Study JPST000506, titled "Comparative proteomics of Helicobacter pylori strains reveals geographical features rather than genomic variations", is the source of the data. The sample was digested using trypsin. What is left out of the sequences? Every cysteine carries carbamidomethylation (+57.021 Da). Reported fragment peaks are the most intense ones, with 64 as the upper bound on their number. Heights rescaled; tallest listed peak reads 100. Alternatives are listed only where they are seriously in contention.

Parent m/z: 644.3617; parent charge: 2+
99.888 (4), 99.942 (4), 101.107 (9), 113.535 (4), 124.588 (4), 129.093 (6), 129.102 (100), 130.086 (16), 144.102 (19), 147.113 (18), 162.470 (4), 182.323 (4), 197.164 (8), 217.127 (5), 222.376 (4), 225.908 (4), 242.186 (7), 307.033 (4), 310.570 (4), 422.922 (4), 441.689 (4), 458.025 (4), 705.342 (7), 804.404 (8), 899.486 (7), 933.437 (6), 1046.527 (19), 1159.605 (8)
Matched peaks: y1 +K (147.113) | y6 (705.342) | y7 +V (804.404) | y8 +E (933.437) | y9 +L (1046.527) | y10 +L (1159.605) | b2 +KL (242.186) | b8 (899.486) | y1-H2O (129.102) | y1-NH3 (130.086) | a1 (101.107)
Ranked matches:
- KLLEVNSDLEK (99%)
Modified residues: none
Elemental formula: C56H98N14O20
Cleavages seen: 7 of 10
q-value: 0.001
Neutral mass: 1286.709 Da
Order taken from the database: N6-D8, L9-E10